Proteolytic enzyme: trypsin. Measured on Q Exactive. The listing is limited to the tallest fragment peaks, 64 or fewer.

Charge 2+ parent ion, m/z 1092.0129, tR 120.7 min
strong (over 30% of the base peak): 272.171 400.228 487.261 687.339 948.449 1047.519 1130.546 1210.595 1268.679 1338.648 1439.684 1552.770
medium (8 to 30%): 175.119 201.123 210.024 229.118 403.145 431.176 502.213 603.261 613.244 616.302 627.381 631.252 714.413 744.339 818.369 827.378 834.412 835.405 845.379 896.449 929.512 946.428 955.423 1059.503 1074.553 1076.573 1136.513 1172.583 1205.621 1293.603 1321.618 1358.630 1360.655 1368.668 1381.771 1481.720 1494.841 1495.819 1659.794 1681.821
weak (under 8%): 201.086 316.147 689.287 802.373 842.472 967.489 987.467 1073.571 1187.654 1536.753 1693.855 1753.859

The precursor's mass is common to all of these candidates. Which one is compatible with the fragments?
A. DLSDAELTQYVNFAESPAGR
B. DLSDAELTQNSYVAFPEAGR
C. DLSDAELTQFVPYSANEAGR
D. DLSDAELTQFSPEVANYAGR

Option A, DLSDAELTQYVNFAESPAGR. b and y ion matches: 21 for A, 13 for B, 13 for C and 13 for D.

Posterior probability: 99%
Fragment assignments: 175.119 = y1+; 201.086 = internal AE; 201.123 = a2+; 229.118 = b2+; 316.147 = b3+; 400.228 = y4+; 403.145 = internal SDAE; 431.176 = b4+; 487.261 = y5+; 502.213 = b5+; 603.261 = a6+; 613.244 = b6-H2O+; 616.302 = y6+; 631.252 = b6+; 687.339 = y7+; 744.339 = b7+; 827.378 = b8-H2O+; 834.412 = y8+; 845.379 = b8+; 948.449 = y9+; 955.423 = b9-H2O+; 1047.519 = y10+; 1136.513 = b10+; 1210.595 = y11+; 1321.618 = y12-NH3+; 1338.648 = y12+; 1439.684 = y13+; 1552.770 = y14+; 1681.821 = y15+
Likely interfering peptide: RLPEGLDDAYPMTSLQQGMLLQSEASGDPR/3 at m/z 1092.52, with 272.171 = y2+; 896.449 = b8+; 1059.503 = y10+; 1130.546 = b10+; 1172.583 = y11+; 1358.630 = b12+; 1360.655 = y13+; 1659.794 = b15+